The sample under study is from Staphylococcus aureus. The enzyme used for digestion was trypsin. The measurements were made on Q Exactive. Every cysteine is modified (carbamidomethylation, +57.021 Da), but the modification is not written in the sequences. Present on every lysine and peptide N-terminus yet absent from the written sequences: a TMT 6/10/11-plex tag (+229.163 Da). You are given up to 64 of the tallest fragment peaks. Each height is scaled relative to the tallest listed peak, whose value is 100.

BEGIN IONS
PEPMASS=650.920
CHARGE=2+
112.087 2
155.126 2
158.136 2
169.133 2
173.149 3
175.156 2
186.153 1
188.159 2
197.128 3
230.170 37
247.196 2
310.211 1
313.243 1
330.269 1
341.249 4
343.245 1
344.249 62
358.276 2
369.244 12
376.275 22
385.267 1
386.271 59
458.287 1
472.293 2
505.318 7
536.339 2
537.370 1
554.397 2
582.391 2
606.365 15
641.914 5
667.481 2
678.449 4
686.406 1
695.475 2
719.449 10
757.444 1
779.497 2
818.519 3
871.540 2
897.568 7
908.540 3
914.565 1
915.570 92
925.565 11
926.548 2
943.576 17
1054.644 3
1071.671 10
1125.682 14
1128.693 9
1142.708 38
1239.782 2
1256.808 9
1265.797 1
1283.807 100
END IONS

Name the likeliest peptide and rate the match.
1. RPVITEK - 99%

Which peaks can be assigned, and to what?
112.087 -> immonium R-NH3, 169.133 -> internal-PV-CO, 197.128 -> internal-PV, 230.170 -> cleaved tag, 310.211 -> internal-PVI, 358.276 -> a1, 376.275 -> y1, 386.271 -> b1, 458.287 -> y6 2+, 505.318 -> y2, 554.397 -> a3, 582.391 -> b3, 606.365 -> y3, 641.914 -> precursor-H2O 2+, 667.481 -> a4, 678.449 -> b4-NH3, 695.475 -> b4, 719.449 -> y4, 779.497 -> b5-NH3, 818.519 -> y5, 897.568 -> y6-H2O, 908.540 -> b6-NH3, 915.570 -> y6, 925.565 -> b6

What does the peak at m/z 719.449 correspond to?
m/z 719.449, ion y4, the last 4 residues (ITEK), charge 1+.